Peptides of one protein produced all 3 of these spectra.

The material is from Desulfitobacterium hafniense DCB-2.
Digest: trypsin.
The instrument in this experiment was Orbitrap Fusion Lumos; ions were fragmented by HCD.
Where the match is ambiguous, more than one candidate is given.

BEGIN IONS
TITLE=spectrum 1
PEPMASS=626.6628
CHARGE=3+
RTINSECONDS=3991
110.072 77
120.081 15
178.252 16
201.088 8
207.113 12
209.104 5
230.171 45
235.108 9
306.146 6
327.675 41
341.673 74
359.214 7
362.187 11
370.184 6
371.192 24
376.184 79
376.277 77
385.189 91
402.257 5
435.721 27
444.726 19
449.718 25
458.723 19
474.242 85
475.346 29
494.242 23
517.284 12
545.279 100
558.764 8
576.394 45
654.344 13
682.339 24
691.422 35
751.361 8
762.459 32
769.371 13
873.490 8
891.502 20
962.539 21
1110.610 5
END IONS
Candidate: [TMT6plex]-EDAHSFAQ[Deamidated]ADTVK[TMT6plex] (very strong)
Marked peaks: 110.07 is imm. H, 120.08 is imm. F, 201.09 is internal AQ[Deamidated], 207.11 is internal SF-CO, 209.10 is internal AH, 230.17 is whole tag, 235.11 is internal SF, 306.15 is internal SFA, 341.67 is b4 2+, 359.21 is b1, 376.18 is b5-H2O 2+, 376.28 is y1, 385.19 is b5 2+, 449.72 is b6-H2O 2+, 458.72 is b6 2+, 474.24 is b2, 475.35 is y2, 494.24 is b7 2+, 517.28 is a3, 545.28 is b3, 558.76 is b8 2+, 576.39 is y3, 654.34 is a4, 682.34 is b4, 691.42 is y4, 751.36 is b5-H2O, 762.46 is y5, 769.37 is b5, 873.49 is y6-H2O, 891.50 is y6, 962.54 is y7

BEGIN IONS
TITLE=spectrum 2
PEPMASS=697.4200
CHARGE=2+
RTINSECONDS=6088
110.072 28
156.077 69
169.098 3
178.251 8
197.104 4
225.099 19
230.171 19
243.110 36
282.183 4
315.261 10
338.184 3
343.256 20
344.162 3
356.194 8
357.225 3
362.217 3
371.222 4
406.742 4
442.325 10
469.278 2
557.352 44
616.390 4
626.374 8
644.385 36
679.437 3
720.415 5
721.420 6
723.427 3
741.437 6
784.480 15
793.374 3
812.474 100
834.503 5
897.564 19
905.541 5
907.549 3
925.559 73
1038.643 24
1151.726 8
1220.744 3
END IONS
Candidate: [TMT6plex]-LVDSPAIILSH (very strong)
Marked peaks: 110.07 is imm. H, 156.08 is y1, 169.10 is internal PA, 225.10 is y2-H2O, 230.17 is whole tag, 243.11 is y2, 282.18 is internal PAI, 315.26 is a1, 338.18 is y3-H2O, 343.26 is b1, 356.19 is y3, 442.33 is b2, 469.28 is y4, 557.35 is b3, 616.39 is a4, 626.37 is b4-H2O, 644.39 is b4, 723.43 is b5-H2O, 741.44 is b5, 784.48 is a6, 812.47 is b6, 897.56 is a7, 907.55 is b7-H2O, 925.56 is b7, 1038.64 is b8, 1151.73 is b9, 1220.74 is b10-H2O

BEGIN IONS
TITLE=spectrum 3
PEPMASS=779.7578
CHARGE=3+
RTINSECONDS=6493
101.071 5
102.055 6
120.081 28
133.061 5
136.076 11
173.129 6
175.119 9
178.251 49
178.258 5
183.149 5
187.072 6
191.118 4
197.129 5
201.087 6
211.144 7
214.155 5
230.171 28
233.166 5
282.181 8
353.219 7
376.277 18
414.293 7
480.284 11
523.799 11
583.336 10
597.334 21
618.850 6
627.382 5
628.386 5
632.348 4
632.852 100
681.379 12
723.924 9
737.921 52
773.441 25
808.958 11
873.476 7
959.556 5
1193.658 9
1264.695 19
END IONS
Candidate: [TMT6plex]-K[TMT6plex]QEDSFAPLAAEQLFAN (very strong)
Marked peaks: 101.07 is imm. Q, 102.06 is imm. E, 120.08 is imm. F, 133.06 is y1, 183.15 is internal PL-CO, 187.07 is y2-NH3, 201.09 is internal AE, 211.14 is internal PL, 230.17 is whole tag, 282.18 is internal APL, 353.22 is internal APLA, 480.28 is b4 2+, 523.80 is b5 2+, 597.33 is b6 2+, 632.85 is b7 2+, 681.38 is b8 2+, 737.92 is b9 2+, 773.44 is b10 2+, 808.96 is b11 2+, 873.48 is b12 2+, 959.56 is b4, 1193.66 is b6, 1264.70 is b7

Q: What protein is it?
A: Chaperone protein HtpG (htpG, Q24VT7).

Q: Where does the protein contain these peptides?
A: EDAHSFAQADTVK (182-194), LVDSPAIILSH (519-529), KQEDSFAPLAAEQLFAN (571-587).

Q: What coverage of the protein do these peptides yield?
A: Residue count: 41 covered of 614 total (7%).